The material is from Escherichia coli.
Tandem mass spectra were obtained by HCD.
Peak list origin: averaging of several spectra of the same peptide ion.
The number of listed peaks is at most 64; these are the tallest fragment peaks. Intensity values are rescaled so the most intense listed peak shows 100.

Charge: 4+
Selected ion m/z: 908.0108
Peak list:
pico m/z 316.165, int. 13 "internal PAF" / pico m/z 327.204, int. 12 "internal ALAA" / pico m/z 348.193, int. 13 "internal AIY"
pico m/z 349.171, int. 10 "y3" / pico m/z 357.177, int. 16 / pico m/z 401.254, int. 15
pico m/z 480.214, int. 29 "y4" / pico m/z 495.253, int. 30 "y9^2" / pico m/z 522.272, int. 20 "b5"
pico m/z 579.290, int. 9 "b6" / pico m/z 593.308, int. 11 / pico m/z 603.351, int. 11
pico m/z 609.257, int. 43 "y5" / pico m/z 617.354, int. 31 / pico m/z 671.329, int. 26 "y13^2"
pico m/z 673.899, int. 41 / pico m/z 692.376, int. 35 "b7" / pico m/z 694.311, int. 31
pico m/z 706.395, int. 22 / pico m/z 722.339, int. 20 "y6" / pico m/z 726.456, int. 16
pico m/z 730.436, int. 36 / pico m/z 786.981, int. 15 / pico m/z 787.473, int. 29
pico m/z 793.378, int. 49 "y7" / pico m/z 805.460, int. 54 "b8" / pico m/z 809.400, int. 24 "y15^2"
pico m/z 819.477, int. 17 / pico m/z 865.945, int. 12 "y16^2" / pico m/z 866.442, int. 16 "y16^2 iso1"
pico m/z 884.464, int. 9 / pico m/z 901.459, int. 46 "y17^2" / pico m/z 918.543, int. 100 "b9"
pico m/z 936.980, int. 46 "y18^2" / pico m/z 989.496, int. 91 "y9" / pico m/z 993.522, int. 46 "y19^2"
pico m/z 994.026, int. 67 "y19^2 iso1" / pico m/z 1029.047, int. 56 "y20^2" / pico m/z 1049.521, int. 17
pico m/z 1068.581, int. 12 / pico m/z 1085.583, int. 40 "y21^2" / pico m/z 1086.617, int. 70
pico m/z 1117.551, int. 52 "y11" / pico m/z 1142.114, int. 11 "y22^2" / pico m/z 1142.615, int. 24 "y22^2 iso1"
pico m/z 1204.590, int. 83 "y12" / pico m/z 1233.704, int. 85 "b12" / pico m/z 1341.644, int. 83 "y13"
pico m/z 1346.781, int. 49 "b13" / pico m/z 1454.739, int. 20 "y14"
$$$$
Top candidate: VGFFAGILLPAFILIALAAIYLHSGAPVAIEMDSK (0.99)
Modifications: none; Elemental formula: C175H274N38O43S; Calculated mass: 3628.0143 Da; Bonds covered: 24 of 34; From protein: Glutamate/gamma-aminobutyrate antiporter (gadC, P63235); Location: 158-192; Stretches of unproven order: V1-A5, P10-F12, G25-A26, P27-V28, D33-K35